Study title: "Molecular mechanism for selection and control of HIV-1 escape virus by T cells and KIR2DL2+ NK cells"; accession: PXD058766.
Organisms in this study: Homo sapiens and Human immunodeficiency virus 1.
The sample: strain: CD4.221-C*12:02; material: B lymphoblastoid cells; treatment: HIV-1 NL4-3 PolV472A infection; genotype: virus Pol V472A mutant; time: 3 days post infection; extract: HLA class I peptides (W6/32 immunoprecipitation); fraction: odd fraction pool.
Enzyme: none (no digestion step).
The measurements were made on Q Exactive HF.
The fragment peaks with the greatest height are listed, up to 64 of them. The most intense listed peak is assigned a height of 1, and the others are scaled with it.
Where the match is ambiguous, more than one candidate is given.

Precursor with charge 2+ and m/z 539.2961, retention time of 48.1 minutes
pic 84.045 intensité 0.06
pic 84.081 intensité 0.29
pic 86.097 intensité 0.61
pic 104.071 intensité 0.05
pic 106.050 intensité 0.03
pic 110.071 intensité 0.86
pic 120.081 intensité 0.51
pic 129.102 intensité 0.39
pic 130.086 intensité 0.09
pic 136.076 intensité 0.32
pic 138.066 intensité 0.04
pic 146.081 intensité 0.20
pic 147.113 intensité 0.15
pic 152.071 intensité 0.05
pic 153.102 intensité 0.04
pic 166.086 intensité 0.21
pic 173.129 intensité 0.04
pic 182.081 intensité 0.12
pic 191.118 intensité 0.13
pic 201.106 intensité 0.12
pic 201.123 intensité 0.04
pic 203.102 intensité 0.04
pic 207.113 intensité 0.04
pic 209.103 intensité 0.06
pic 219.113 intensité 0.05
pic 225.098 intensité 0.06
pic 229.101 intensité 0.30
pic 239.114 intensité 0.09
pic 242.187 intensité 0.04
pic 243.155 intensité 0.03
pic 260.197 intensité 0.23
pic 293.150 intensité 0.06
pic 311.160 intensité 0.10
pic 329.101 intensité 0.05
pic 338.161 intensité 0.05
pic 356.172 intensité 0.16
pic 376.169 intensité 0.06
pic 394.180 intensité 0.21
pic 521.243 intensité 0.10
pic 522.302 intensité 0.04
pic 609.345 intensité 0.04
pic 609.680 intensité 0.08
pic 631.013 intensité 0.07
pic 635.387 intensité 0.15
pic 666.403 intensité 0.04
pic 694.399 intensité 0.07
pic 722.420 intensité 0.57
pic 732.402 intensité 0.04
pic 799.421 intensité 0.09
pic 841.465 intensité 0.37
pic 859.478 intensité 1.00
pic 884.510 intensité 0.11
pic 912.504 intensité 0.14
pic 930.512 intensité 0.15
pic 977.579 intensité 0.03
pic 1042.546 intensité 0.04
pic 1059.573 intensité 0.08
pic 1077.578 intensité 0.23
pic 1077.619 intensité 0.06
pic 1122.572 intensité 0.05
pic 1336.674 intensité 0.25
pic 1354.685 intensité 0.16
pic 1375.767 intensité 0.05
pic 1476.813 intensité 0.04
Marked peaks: imm L/I (86.097), imm H (110.071), imm F (120.081), y1 (166.086), internal SI-CO (173.129), a2 (191.118), internal SI (201.123), internal AH (209.103), b2 (219.113), internal HS (225.098), b3-H2O (338.161), b3 (356.172), y4 (522.302), y5 (635.387), y6 (722.420), b7 (799.421), y7-H2O (841.465), y7 (859.478), a8 (884.510), b8 (912.504), y8 (930.512), precursor (1077.578)
Sequences that fit:
1) FAHSIRSIF	99%
Precursor mass error: +0.9 ppm
Explained intensity: 56%
Backbone bonds with an ion: 7 of 8
From protein: WASH complex subunit 4 (WASHC4, Q2M389)
Protein's organism: Homo sapiens
Neutral mass: 1076.578 Da